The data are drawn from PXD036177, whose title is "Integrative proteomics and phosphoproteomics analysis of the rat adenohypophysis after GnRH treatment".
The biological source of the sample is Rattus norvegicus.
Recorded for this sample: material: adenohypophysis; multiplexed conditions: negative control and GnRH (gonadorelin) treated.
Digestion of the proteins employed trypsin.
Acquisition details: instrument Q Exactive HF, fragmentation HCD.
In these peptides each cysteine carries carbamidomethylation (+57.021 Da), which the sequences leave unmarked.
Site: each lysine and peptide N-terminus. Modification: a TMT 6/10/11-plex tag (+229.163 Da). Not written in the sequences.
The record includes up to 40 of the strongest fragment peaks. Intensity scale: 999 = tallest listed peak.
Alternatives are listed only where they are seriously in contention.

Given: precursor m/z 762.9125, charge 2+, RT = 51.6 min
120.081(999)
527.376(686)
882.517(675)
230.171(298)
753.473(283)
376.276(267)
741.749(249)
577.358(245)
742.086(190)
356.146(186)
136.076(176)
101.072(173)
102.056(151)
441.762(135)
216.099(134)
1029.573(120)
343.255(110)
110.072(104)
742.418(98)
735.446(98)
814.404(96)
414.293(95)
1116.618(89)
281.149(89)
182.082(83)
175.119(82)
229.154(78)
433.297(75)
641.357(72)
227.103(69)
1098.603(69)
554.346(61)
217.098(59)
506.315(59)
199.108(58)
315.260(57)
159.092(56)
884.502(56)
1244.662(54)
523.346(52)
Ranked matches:
- IALPEEFSQVY (99%)
Chemical formula: C69[13C]4H110N13[15N]O21
Theoretical neutral mass: 1523.8075 Da
Mass error: +2.0 ppm
Matched intensity: 69%
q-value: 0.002
Precursor neutral mass: 1523.810 Da
Termini: one end was not made by the enzyme
Order not fixed by the main ion series: P4-E5
Fragment assignments:
y1 182.082
y2 281.149
b1 343.255
b2 414.293
b3 527.376
b5 753.473
b6 882.517
b7 1029.573
b8 1116.618
b9 1244.662
b8-H2O 1098.603
a1 315.260
internal-PE-CO 199.108
internal-SQ 216.099
internal-PE 227.103
internal-PEE 356.146
Imm-Q 101.072
Imm-E 102.056
Imm-F 120.081
Imm-Y 136.076
cleaved tag 230.171